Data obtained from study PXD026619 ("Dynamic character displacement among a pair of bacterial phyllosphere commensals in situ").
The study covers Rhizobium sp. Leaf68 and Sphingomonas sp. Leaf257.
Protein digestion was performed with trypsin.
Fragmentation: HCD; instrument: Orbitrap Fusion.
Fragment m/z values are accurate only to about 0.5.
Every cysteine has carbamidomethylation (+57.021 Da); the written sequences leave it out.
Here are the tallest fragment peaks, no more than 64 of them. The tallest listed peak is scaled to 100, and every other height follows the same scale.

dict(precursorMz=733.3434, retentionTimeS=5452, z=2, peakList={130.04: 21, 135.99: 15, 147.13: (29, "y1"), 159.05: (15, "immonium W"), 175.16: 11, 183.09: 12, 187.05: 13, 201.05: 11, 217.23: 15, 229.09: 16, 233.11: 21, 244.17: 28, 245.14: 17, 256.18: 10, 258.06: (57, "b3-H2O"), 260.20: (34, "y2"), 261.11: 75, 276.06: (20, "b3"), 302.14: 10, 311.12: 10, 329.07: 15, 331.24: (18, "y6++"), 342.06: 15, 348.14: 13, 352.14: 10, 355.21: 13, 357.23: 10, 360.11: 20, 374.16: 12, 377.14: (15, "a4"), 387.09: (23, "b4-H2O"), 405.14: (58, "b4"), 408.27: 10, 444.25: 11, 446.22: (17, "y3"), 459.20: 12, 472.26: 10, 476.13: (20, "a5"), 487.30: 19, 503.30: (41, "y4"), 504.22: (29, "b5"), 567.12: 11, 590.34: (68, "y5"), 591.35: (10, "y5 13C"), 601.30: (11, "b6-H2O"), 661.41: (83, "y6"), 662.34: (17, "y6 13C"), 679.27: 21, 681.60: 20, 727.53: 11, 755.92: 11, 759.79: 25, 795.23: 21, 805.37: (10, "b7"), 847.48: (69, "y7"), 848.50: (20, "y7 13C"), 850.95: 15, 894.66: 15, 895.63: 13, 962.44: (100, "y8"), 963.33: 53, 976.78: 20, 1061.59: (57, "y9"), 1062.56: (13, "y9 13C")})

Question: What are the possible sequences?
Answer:
1. GSMEVDWASGWIK - 99%

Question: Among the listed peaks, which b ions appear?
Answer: b3, b4, b5 and b7.

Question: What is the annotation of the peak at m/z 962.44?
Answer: The peak at m/z 962.44 is the ion y8, which here means the last 8 residues (DWASGWIK), charge 1+.